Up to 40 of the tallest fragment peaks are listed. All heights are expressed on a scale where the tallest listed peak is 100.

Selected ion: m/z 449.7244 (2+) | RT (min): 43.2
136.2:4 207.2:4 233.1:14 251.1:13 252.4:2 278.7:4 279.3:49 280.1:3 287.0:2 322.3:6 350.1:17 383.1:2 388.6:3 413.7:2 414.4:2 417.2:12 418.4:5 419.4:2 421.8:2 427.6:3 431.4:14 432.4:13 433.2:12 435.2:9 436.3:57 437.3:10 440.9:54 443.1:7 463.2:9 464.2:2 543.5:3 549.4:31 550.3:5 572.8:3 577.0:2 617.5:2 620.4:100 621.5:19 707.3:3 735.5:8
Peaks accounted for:
436.3	y3
549.4	y4
620.4	y5
735.5	y6
279.3	b2
350.1	b3
463.2	b4
707.3	b6-NH3
251.1	a2
440.9	p-H2O 2+
437.3	y3 iso1
464.2	b4 iso1
550.3	y4 iso1
621.5	y5 iso1
Shortlist:
  YDAINFR, probability 0.99
Modified residues: none; Formula: C41H59N11O12; Protein match: Glycogen synthase (glgA, A0A1M5X2V7); Residues: 269-275

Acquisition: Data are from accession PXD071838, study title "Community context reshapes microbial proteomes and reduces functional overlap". enzyme=trypsin. The spectra were recorded with CID fragmentation. Low-resolution MS/MS; allow 0.5 m/z on fragment masses.